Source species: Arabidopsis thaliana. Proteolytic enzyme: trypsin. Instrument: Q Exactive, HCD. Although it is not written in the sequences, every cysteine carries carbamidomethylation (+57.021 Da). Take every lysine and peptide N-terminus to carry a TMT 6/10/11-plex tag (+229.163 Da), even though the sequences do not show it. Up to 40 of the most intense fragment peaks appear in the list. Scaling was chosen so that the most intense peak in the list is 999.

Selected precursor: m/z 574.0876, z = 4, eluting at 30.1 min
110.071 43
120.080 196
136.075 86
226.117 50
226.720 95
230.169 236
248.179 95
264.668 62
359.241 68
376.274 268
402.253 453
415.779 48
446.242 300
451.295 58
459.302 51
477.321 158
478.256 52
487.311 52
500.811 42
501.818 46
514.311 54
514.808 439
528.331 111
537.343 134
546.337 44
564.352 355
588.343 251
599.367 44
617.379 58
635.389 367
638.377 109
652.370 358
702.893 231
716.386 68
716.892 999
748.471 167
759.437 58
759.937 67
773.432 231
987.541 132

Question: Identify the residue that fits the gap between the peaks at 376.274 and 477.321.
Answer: Spacing 101.047 -> threonine (T), residue mass 101.048.

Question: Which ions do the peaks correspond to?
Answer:
120.08 imm. F
226.12 int PQ
230.17 tag ion
376.27 y1
402.25 b3++
446.24 b2
477.32 y2
514.81 b5++
546.34 y3-H2O
564.35 y3
588.34 b6++
617.38 y4-H2O
635.39 y4
652.37 b7++
716.89 b8++
748.47 y5
773.43 b9++

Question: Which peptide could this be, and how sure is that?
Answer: TN[Deamidated]KPQFQEIIASTK (0.98)

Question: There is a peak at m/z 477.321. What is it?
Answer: You are looking at y2 at m/z 477.321, which corresponds to the last 2 residues (TK), charge 1+.